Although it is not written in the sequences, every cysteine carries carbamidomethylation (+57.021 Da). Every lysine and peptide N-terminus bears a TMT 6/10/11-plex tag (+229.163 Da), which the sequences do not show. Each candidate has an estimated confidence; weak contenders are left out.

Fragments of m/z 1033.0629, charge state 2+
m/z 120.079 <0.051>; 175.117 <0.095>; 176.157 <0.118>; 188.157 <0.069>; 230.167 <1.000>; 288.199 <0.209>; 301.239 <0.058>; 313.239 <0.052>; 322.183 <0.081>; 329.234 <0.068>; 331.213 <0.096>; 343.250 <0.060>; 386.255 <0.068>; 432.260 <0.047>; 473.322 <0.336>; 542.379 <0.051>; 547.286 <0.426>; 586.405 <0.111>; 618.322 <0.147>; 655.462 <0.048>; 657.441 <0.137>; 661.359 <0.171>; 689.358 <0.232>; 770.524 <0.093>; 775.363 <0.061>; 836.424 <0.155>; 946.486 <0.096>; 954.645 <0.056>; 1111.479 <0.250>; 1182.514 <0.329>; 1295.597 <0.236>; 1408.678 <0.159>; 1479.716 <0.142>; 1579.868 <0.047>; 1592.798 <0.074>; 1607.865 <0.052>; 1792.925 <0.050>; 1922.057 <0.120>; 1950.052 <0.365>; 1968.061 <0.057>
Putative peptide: TTDAAFCDAILAIKP (0.90)
Calculated monoisotopic mass: 2064.1331 Da | Bonds covered: 13 of 14 | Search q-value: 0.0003 | Source protein: Acetylserotonin O-methyltransferase (NEMVEDRAFT_v1g179511, A7RLU9) | Position in protein: 341-355 | Taxon: Nematostella vectensis | Precursor neutral mass: 2064.111 Da
Assigned peaks:
Imm-F	120.079
cleaved tag	230.167
b1	331.213
b2	432.260
y2	473.322
internal AIK	542.379
b3	547.286
y3	586.405
b4	618.322
internal LAIK	655.462
y4	657.441
a5	661.359
b5	689.358
y5	770.524
b6	836.424
y7	954.645
b8	1111.479
b9	1182.514
b10	1295.597
b11	1408.678
b12	1479.716
b13	1592.798
a14	1922.057
b14	1950.052

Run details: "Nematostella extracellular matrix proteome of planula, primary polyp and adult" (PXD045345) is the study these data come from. The sample was sourced from Nematostella vectensis. Recorded for this sample: material: decellularized mesoglea (extracellular matrix). The proteins were cleaved with trypsin. The mass spectrometer used for acquisition was Q Exactive.